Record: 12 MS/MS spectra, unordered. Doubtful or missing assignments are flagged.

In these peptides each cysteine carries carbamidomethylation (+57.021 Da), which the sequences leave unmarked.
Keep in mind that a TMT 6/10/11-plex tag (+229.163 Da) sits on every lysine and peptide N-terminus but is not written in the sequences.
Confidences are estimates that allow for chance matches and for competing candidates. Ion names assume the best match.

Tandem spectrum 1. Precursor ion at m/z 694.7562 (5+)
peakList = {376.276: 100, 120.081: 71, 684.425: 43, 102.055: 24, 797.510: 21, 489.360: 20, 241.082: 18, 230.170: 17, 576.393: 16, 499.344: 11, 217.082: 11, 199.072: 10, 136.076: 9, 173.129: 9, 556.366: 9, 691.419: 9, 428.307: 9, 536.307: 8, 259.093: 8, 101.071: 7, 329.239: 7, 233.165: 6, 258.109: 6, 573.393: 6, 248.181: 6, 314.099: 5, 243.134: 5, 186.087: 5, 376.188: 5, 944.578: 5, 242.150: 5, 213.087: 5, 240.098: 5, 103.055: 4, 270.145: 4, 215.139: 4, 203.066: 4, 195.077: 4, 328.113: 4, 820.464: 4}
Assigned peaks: -
Proposed sequence: none found

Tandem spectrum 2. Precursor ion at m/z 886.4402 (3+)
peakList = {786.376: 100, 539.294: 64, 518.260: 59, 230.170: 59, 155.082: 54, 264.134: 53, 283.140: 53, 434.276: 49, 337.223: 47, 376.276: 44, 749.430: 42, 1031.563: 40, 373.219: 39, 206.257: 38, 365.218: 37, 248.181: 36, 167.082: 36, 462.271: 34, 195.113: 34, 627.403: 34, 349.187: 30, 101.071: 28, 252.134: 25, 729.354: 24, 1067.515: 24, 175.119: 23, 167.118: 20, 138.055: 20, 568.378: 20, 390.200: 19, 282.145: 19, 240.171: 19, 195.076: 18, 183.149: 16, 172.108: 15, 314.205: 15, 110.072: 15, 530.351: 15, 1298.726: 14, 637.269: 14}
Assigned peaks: -
Proposed sequence: unknown

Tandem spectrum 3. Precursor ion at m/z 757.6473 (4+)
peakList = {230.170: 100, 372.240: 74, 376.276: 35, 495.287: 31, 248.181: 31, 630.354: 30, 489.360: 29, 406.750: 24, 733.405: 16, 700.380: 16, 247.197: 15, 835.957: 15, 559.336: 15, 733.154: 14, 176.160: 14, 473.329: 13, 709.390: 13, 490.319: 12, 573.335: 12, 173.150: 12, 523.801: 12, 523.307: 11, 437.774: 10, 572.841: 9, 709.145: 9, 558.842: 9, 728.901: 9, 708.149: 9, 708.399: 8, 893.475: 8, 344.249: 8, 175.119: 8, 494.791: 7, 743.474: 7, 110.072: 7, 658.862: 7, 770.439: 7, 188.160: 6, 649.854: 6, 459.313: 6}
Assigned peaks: -
Proposed sequence: not identified

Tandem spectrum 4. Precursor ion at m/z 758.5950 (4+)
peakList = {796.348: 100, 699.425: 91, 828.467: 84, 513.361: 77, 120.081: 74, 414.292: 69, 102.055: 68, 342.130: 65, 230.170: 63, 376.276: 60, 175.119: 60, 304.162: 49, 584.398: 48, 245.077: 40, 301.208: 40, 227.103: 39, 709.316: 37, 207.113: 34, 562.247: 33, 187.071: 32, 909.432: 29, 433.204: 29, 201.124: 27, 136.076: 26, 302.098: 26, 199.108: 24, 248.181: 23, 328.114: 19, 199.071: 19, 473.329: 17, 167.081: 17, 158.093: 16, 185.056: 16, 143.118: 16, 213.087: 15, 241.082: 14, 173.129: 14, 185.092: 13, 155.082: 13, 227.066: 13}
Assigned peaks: y_1 at 175.119, y_2 at 304.162, y_3 at 433.204, y_4 at 562.247, y_5 at 709.316, y_6 at 796.348, y_7 at 909.432, b_1 at 301.208, b_2 at 414.292, b_3 at 513.361, b_4 at 584.398, b_5 at 699.425, b_6 at 828.467, y_1-NH3 at 158.093, int IS-CO at 173.129, int AD at 187.071, int EP-CO at 199.108, int IS at 201.124, int DE-H2O at 227.066, int EP at 227.103, int DE at 245.077, int DEG at 302.098, int DEP at 342.130, immonium E at 102.055, immonium F at 120.081, intact tag at 230.170
Proposed sequence: ALVADEPEDLDT[Phospho]EDEGLISFEEER via the M+1 peak 0.99
Mods: phosphorylation on T12; Stretches of unproven order: P7-L17

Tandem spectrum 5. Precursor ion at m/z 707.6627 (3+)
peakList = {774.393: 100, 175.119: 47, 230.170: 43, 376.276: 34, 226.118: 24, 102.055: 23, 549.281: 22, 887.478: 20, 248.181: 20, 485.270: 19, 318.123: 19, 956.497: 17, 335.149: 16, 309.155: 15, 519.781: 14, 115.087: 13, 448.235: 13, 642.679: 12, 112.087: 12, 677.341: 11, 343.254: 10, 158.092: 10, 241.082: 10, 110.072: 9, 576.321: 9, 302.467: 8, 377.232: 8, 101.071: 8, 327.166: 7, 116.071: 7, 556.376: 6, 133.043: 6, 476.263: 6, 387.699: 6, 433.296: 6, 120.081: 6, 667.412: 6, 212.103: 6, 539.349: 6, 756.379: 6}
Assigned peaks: y_1 at 175.119, y_2 at 335.149, y_3 at 448.235, y_4 at 549.281, y_5 at 677.341, y_6 at 774.393, y_6++ at 387.699, y_7 at 887.478, b_1 at 343.254, b_3 at 556.376, y_1-NH3 at 158.092, y_2-NH3 at 318.123, y_6-H2O at 756.379, y_8-H3PO4 at 956.497, b_3-NH3 at 539.349, b_4-NH3 at 667.412, b_5-H3PO4++ at 377.232, b_7-H3PO4++ at 485.270, int PQ at 226.118, int PQT-H2O at 309.155, int PQT at 327.166, immonium Q at 101.071, immonium R-NH3 at 112.087, immonium C(cam) at 133.043, intact tag at 230.170
Proposed sequence: LRGQS[Phospho]TDS[Phospho]LPQTICR 0.95
Mods: phosphorylation on S5 and phosphorylation on S8; Stretches of unproven order: R2-G3, Q4-S8

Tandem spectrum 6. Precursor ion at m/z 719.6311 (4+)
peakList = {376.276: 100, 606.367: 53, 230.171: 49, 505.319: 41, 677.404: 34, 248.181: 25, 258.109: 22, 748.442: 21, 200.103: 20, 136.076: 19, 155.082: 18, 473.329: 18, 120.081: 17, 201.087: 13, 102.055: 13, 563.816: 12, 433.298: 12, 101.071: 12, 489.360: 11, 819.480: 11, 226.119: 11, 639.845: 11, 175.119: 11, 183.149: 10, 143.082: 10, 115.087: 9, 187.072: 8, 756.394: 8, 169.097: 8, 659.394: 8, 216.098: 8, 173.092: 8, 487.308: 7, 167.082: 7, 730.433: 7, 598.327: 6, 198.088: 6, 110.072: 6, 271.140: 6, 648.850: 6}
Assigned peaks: -
Proposed sequence: unassigned

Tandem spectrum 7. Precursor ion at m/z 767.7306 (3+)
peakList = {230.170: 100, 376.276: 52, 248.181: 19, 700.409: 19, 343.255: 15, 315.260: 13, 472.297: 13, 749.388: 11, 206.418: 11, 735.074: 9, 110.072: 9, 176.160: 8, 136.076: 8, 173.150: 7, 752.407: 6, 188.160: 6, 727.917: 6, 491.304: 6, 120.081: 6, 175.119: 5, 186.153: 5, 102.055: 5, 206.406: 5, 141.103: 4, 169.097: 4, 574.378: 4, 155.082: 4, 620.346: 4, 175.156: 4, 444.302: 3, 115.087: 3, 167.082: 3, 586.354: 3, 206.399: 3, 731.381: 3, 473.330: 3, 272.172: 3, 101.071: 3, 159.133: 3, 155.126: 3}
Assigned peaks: y_1 at 376.276, y_2 at 491.304, y_3 at 620.346, y_4 at 749.388, b_1 at 343.255, b_2 at 472.297, b_4 at 700.409, b_6++ at 586.354, y_4-H2O at 731.381, y_9-H3PO4++ at 752.407, b_9-H3PO4++ at 727.917, a_1 at 315.260, a_2 at 444.302, precursor-H3PO4+++ at 735.074, immonium E at 102.055, intact tag at 230.170
Proposed sequence: IEIDNKVS[Phospho]DEEDK 0.99
Mods: phosphorylation on S8; Stretches of unproven order: I3-D4, N5-K6, V7-D9

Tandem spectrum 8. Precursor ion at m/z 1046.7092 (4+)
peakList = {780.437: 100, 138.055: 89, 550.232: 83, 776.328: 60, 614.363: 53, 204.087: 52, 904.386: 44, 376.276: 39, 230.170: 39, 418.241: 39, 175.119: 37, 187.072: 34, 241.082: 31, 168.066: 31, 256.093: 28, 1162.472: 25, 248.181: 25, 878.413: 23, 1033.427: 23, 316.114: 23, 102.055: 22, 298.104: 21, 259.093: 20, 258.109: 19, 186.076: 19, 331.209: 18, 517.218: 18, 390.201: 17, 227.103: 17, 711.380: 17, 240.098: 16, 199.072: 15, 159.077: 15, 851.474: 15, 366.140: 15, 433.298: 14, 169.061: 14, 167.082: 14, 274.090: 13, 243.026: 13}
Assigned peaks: -
Proposed sequence: no confident match

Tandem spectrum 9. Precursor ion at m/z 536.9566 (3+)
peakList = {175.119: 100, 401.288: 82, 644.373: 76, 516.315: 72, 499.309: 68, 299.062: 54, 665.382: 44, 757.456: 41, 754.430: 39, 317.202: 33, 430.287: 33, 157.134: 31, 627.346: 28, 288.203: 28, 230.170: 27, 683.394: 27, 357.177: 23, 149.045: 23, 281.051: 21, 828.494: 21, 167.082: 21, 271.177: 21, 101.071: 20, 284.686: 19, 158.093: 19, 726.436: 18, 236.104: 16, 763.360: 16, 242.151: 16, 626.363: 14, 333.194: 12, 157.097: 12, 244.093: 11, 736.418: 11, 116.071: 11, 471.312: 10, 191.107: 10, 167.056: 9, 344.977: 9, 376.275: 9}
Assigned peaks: y_1 at 175.119, y_2 at 288.203, y_3 at 401.288, y_4 at 516.315, y_5 at 644.373, y_6 at 757.456, y_7 at 828.494, b_1 at 317.202, b_2 at 430.287, y_1-NH3 at 158.093, y_2-NH3 at 271.177, y_5-H2O at 626.363, y_5-NH3 at 627.346, b_3-H3PO4 at 499.309, b_5-H3PO4 at 683.394, b_5-H2O at 763.360, b_6-H3PO4 at 754.430, int LQ at 242.151, int QD at 244.093, int LQD at 357.177, immonium Q at 101.071, intact tag at 230.170
Proposed sequence: SIS[Phospho]PSALQDLLR 0.98
Mods: phosphorylation on S3; Stretches of unproven order: S3-S5

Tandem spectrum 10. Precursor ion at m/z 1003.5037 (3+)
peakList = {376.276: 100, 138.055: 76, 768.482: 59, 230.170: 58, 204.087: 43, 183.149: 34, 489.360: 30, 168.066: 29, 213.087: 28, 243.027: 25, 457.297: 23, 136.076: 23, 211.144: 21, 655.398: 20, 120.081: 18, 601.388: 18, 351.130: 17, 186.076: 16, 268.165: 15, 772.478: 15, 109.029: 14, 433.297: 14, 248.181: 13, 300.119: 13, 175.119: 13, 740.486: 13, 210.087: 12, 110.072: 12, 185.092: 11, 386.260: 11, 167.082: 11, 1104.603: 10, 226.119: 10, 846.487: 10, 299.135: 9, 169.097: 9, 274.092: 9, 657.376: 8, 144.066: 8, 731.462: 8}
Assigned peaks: -
Proposed sequence: no peptide assigned

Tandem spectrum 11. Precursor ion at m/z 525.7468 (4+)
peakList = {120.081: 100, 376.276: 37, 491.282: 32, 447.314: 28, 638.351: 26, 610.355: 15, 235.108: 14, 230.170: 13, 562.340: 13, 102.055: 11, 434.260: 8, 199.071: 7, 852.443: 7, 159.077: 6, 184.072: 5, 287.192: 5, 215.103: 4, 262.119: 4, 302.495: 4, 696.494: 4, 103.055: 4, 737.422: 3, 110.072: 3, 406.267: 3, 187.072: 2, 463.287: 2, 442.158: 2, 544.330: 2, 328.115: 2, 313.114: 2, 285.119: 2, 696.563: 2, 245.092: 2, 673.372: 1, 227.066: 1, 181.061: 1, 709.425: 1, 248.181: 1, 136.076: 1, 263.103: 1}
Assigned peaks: y_1 at 376.276, y_2 at 447.314, y_3 at 562.340, b_1 at 287.192, b_2 at 434.260, b_3 at 491.282, b_4 at 638.351, b_5 at 737.422, b_6 at 852.443, y_3-H2O at 544.330, y_4-H2O at 673.372, a_2 at 406.267, a_3 at 463.287, a_4 at 610.355, a_5 at 709.425, int DA-CO at 159.077, int DA at 187.072, int VD at 215.103, int DF-CO at 235.108, int FN at 262.119, int DF at 263.103, immonium E at 102.055, immonium F at 120.081, intact tag at 230.170
Proposed sequence: GFGFVDFNS[Phospho]EEDAK 0.99
Mods: phosphorylation on S9; Stretches of unproven order: F7-E11

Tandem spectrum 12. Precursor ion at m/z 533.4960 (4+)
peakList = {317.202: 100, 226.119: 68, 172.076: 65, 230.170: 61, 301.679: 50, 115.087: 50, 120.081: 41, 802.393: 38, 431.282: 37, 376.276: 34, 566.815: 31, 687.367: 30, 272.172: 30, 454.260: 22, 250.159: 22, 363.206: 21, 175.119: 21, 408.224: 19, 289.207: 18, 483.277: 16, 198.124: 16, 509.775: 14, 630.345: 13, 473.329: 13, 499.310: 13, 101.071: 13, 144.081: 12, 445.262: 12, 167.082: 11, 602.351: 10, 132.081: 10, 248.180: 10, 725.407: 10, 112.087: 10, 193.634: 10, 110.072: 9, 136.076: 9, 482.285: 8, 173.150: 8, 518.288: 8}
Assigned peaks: -
Proposed sequence: unidentified

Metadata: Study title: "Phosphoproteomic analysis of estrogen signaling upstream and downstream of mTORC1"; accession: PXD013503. The sample was obtained from Homo sapiens. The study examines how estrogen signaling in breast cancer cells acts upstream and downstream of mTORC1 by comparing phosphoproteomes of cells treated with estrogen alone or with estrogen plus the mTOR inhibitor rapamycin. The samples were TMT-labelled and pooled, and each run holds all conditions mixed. Data acquired on Q Exactive.